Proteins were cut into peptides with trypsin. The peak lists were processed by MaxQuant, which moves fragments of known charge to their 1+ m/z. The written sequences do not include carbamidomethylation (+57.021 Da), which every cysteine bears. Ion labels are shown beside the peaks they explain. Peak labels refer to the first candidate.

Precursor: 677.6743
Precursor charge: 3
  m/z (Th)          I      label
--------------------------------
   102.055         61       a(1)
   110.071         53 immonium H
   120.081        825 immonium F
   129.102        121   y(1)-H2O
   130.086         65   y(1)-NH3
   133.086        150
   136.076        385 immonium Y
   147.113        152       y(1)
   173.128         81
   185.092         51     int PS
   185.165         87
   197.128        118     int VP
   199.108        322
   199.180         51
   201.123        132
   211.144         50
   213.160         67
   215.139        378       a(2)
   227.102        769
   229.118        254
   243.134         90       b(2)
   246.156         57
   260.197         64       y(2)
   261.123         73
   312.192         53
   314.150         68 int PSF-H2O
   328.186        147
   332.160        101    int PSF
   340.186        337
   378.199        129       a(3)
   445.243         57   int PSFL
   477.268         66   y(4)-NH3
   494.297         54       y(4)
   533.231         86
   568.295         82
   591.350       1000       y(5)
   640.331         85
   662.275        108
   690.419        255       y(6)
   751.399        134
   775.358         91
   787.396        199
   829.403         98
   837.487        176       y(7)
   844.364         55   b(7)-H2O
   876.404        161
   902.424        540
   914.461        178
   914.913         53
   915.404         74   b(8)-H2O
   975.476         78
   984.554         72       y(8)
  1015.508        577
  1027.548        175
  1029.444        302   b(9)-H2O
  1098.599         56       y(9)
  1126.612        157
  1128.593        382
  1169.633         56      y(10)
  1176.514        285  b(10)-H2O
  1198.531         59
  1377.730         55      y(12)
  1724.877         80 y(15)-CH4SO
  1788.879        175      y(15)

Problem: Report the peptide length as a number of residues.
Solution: A total of 17 residues.

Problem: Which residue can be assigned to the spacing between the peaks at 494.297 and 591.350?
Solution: The match is proline (P): gap 97.053, residue mass 97.053.

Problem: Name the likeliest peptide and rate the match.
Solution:
  ELYTM[Oxidation]HAANFFVPSFLK, almost certain, 99%

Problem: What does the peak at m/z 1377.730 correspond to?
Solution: m/z 1377.730 is identified as y(12), representing the last 12 residues (HAANFFVPSFLK), charge 1+.

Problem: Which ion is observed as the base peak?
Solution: Peak m/z 591.350 -> y(5): the last 5 residues (PSFLK), charge 1+.